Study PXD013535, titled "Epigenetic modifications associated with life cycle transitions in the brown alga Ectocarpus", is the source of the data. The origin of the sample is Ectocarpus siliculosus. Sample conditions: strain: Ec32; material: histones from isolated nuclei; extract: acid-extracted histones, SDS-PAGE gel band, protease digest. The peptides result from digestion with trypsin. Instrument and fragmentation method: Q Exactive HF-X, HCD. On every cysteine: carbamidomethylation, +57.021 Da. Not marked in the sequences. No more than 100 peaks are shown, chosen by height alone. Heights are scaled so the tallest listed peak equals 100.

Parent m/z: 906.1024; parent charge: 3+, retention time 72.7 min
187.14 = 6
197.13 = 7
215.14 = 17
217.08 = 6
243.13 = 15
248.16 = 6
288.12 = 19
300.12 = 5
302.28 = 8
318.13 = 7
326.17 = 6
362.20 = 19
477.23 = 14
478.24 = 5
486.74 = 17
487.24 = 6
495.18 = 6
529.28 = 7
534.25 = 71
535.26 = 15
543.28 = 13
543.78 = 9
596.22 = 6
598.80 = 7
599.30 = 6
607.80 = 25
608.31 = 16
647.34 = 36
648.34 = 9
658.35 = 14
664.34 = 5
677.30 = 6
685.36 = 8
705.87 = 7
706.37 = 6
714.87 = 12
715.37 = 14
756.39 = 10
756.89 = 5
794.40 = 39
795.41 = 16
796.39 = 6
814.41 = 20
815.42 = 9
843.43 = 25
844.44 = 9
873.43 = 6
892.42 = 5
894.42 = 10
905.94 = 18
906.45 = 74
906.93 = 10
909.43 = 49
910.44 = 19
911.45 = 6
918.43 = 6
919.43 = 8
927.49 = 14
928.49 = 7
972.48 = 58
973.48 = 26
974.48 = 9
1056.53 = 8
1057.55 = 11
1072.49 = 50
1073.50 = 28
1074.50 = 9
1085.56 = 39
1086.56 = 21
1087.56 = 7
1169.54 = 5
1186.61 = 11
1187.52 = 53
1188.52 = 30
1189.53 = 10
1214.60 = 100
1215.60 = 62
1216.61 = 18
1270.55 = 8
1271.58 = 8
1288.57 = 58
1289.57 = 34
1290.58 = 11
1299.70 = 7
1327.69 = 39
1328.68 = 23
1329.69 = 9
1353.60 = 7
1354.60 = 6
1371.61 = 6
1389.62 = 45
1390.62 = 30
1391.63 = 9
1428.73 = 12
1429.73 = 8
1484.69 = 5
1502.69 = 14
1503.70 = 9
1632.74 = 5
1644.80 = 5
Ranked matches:
1. SAELTRGQELELTTDYDFLGDNTK: 99%
Formula: C116H182N30O45
Monoisotopic mass: 2715.2875 Da
Precursor error: -0.8 ppm
Share of listed intensity explained: 83%
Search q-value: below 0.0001
Protein: Pyruvate kinase (Esi_0349_0012, D7FYR2)
Species: Ectocarpus siliculosus
Residues the ladder does not order: S1-E3, L4-R6, T23-K24
Fragment matches:
ion	m/z
internal LT-CO	187.14
internal LT-H2O	197.13
internal LT	215.14
internal TD	217.08
internal EL	243.13
y2	248.16
b3	288.12
internal TTD-H2O	300.12
internal TTD	318.13
y3	362.20
y4	477.23
y4 isotope	478.24
b9^2	486.74
b9^2 isotope	487.24
y5	534.25
y5 isotope	535.26
b10^2	543.28
b10^2 isotope	543.78
b11-H2O^2	598.80
b11-H2O^2 isotope	599.30
b11^2	607.80
b11^2 isotope	608.31
y6	647.34
y6 isotope	648.34
b6	658.35
b12^2	664.34
b13^2	714.87
b7	715.37
b14-H2O^2	756.39
b14-H2O^2 isotope	756.89
y7	794.40
y7 isotope	795.41
b8	843.43
b8 isotope	844.44
y8	909.43
y8 isotope	910.44
y8 2nd isotope	911.45
b9	972.48
b9 isotope	973.48
b9 2nd isotope	974.48
y9	1072.49
y9 isotope	1073.50
y9 2nd isotope	1074.50
b10	1085.56
b10 isotope	1086.56
b10 2nd isotope	1087.56
b21-NH3^2	1169.54
a11	1186.61
y10	1187.52
y10 isotope	1188.52
y10 2nd isotope	1189.53
b11	1214.60
b11 isotope	1215.60
b11 2nd isotope	1216.61
y11-H2O	1270.55
y11	1288.57
y11 isotope	1289.57
y11 2nd isotope	1290.58
a12	1299.70
b12	1327.69
b12 isotope	1328.68
b12 2nd isotope	1329.69
y12-H2O	1371.61
y12	1389.62
y12 isotope	1390.62
y12 2nd isotope	1391.63
b13	1428.73
b13 isotope	1429.73
y13-H2O	1484.69
y13	1502.69
y13 isotope	1503.70
b15	1644.80